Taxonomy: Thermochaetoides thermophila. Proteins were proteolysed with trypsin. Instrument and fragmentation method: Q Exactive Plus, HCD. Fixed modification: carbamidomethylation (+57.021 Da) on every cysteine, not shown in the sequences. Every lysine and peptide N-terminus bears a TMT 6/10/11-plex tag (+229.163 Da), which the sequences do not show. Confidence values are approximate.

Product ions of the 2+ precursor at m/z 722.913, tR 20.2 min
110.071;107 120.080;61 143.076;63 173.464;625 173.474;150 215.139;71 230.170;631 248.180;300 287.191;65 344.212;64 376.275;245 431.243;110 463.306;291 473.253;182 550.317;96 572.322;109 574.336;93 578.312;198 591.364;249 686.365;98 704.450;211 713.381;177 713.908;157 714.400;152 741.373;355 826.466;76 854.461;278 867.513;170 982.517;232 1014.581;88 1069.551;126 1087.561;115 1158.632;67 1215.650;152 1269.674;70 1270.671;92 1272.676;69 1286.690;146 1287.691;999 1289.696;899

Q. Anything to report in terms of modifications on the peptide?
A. None to report.

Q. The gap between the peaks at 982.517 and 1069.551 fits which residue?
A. Observed 87.034, residue mass 87.032, matched to serine (S).

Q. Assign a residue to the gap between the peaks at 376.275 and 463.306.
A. gap=87.031; residue=serine (S); residue mass=87.032

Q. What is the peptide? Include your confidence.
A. GGSFYLQSK
Conf.: 99%

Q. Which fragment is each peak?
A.
230.170: cleaved tag
741.373: b5
463.306: y2
854.461: b6
591.364: y3
376.275: y1
982.517: b7
704.450: y4
578.312: b4
713.381: a5
867.513: y5
713.908: parent-H2O^2
714.400: parent-NH3^2
1069.551: b8
431.243: b3
550.317: a4
574.336: y3-NH3
1014.581: y6
826.466: a6
1158.632: y8
287.191: b1
344.212: b2
120.080: imm(F)

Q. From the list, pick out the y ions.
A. y1, y2, y3, y4, y5, y6 and y8.

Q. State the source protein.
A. Mitochondrial import inner membrane translocase subunit TIM16 (CTHT_0044620, G0S956, Chaetomium thermophilum), residues 95 to 103.

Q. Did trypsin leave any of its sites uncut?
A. No missed sites.